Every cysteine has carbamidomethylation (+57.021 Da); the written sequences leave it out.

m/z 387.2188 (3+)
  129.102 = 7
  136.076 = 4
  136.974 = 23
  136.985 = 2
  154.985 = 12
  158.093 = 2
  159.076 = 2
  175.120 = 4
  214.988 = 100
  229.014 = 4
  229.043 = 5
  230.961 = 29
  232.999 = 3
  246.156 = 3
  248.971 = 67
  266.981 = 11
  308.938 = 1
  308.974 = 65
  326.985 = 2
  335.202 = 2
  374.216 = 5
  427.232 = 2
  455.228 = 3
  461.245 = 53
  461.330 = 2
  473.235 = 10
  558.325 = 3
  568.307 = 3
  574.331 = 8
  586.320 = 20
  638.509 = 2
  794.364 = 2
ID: KSAADLISQAR
Est. probability: 99%
Modified residues: none
Molecular formula: C48H86N16O17
Monoisotopic mass: 1158.6357 Da
Precursor mass error: -1.0 ppm
Bond coverage: 6 of 10
Protein match: Dihydropyrimidinase-related protein 3 (DPYSL3, Q14195)
Residues: 258-268
Taxon: Homo sapiens
Residues the ladder does not order: K1-D5
Peak assignments: 158.093 y1-NH3, 175.120 y1, 246.156 y2, 335.202 y6-H2O++, 374.216 y3, 455.228 b5-H2O, 461.245 y4, 473.235 b5, 558.325 a6, 568.307 b6-H2O, 574.331 y5, 586.320 b6

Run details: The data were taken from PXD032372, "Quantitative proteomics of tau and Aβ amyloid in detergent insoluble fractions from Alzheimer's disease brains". Sample organism: Homo sapiens. Experimental condition: material: frontal cortex; clinical group: Alzheimer's disease. Cleavage enzyme: Lys-N. Fragmentation was carried out by HCD, with Orbitrap Eclipse as the instrument.